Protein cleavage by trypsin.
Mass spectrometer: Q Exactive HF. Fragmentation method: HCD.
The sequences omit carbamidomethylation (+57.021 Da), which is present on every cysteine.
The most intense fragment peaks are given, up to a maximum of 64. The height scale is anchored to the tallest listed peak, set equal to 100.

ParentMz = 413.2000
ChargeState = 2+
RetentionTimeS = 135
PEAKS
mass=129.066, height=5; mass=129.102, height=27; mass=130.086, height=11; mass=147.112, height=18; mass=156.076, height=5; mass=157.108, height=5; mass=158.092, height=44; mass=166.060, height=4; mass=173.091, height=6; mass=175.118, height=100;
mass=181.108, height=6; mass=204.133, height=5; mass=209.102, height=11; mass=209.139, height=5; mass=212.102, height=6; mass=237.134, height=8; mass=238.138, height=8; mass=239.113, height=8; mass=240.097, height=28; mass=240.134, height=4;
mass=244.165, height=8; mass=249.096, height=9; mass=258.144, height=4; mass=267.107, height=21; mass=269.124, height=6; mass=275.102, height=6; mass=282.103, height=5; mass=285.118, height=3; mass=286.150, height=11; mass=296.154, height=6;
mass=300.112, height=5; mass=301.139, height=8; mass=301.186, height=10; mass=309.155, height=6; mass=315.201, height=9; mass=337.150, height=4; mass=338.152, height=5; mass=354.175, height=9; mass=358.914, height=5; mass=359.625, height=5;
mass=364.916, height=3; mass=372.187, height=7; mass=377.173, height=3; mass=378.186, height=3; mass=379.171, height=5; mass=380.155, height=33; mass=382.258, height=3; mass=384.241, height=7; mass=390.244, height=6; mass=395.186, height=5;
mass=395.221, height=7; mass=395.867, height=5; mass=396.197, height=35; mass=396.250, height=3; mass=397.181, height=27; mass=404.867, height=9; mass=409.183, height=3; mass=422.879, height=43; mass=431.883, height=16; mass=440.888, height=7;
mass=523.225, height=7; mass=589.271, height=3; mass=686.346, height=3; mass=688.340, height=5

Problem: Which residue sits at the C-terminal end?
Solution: That is arginine (R).

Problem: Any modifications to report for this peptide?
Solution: Modifications to report: none.

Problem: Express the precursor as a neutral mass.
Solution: That works out to 824.385 Da: (m/z − 1.00728) × 2.

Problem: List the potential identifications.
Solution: HVDNGAGR
Confidence: highly likely
Other possibilities: none

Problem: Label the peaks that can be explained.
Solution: 157.108 [y1-H2O]; 158.092 [y1-NH3]; 175.118 [y1]; 209.139 [a2]; 237.134 [b2]; 286.150 [y3-NH3]; 523.225 [b5]; 589.271 [y6]; 688.340 [y7]

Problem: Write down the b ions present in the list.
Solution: b2 and b5.